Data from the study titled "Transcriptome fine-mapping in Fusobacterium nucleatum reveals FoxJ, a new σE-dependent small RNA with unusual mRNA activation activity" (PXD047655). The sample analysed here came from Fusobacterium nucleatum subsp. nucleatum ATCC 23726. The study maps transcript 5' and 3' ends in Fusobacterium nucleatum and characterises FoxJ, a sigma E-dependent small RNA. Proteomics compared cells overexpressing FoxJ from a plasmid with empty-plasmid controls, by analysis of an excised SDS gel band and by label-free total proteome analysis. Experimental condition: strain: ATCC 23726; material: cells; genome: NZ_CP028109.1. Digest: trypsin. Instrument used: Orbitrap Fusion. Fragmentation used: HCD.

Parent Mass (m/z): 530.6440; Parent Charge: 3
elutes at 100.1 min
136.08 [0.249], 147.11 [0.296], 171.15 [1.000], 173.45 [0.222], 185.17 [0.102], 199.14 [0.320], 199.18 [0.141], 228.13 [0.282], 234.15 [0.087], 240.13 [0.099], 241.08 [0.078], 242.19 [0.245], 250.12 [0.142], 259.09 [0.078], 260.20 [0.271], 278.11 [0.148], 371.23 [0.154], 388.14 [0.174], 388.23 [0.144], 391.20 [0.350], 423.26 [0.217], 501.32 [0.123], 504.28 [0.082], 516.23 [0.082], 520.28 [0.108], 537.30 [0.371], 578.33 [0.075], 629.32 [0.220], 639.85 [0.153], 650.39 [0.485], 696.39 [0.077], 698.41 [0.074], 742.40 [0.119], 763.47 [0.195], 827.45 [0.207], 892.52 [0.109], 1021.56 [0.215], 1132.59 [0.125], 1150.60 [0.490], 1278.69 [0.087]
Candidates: {"VVLKEEEILNYLK": "confident"}
Precursor error: +1.6 ppm | Species: Fusobacterium nucleatum | Measured neutral mass: 1588.910 Da | Order taken from the database: none
Peak identities:
* 136.08 = imm(Y)
* 147.11 = y1
* 171.15 = a2
* 199.14 = b2
* 228.13 = int. LN
* 241.08 = int. EE-H2O
* 242.19 = y2-H2O
* 250.12 = int. NY-CO
* 259.09 = int. EE
* 260.20 = y2
* 278.11 = int. NY
* 371.23 = int. LKE
* 388.14 = int. EEE
* 391.20 = int. LNY
* 423.26 = y3
* 504.28 = int. ILNY
* 516.23 = int. KEEE
* 520.28 = y4-NH3
* 537.30 = y4
* 639.85 = y10²⁺
* 650.39 = y5
* 696.39 = y11²⁺
* 698.41 = b6
* 763.47 = y6
* 827.45 = b7
* 892.52 = y7
* 1021.56 = y8
* 1132.59 = y9-H2O
* 1150.60 = y9
* 1278.69 = y10